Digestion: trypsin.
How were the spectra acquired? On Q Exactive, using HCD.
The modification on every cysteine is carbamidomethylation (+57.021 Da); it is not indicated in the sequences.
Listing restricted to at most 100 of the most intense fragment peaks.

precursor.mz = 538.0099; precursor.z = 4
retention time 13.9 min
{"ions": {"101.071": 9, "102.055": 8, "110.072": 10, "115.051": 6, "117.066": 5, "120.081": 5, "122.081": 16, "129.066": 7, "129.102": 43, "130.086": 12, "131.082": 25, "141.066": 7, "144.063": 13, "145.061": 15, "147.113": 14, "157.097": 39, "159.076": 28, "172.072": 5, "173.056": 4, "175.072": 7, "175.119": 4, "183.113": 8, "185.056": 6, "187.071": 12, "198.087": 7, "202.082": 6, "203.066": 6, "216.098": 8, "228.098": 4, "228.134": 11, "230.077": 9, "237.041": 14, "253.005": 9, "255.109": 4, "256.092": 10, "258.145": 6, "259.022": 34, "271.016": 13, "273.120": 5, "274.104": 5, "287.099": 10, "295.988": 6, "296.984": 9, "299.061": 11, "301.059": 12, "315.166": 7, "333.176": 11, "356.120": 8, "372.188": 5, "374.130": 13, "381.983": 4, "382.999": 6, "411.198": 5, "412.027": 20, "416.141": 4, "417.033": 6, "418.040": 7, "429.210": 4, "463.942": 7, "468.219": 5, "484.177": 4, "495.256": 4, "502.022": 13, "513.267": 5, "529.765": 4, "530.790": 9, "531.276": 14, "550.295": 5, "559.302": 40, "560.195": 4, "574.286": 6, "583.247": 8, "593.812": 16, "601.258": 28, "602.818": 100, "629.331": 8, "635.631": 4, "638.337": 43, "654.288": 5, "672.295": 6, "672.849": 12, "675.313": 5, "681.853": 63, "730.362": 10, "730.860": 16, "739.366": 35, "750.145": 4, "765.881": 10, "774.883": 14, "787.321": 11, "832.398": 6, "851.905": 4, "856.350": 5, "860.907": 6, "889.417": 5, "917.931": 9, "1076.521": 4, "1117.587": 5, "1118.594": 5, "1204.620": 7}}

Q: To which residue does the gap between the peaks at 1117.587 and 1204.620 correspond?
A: gap=87.033; residue=serine (S); residue mass=87.032

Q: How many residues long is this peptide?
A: A total of 24 residues.

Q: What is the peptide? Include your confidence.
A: VGASGGGDADSASGSGTRKPTGEK
P(correct): 99%
Alternative assignments: nothing close

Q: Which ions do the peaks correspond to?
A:
101.07,int GA-CO
102.06,imm(E)
115.05,int GG
117.07,int SG-CO
129.07,int GA
129.10,a2
130.09,y1-NH3
131.08,int AS-CO
141.07,int AS-H2O
145.06,int SG
147.11,y1
157.10,b2
159.08,int AS
172.07,int GGG
173.06,int GD
175.07,int DS-CO
185.06,int DS-H2O
187.07,int DA
198.09,int GAS-H2O
202.08,int SGG
203.07,int DS
216.10,int GAS
228.13,b3
230.08,int GGD
256.09,int ADS-H2O
258.15,y2-H2O
273.12,int GASG
274.10,int ADS
287.10,int GGGD
315.17,b4
333.18,y3
372.19,b5
411.20,b6-H2O
429.21,b6
468.22,b7-H2O
513.27,y5-H2O
530.79,y10++
531.28,y5
550.30,y11-H2O++
559.30,y11++
583.25,b8-H2O
593.81,y12-H2O++
601.26,b8
602.82,y12++
629.33,y13-H2O++
638.34,y13++
654.29,b9-H2O
672.30,b9
672.85,y14-H2O++
681.85,y14++
730.36,y15-H2O++
730.86,y15-H2O++ M+1
739.37,y15++
765.88,y16-H2O++
774.88,y16++
787.32,b10
832.40,y17++
851.91,y18-H2O++
856.35,b11-H2O
860.91,y18++
889.42,y19++
917.93,y20++
1117.59,y11
1118.59,y11 M+1
1204.62,y12

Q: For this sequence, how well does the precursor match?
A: Compared with the calculated m/z (538.0084), the error amounts to +2.9 ppm.

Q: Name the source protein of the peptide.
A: Chromo domain-containing protein (BOX15_Mlig008021g2, A0A267GPB3), residues 108 to 131; number of other genes with the same peptide: 2.

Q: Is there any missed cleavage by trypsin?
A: missed=1; after R18.

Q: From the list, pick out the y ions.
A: y1, y3, y5, y10, y11, y12, y13, y14, y15, y16, y17, y18, y19 and y20.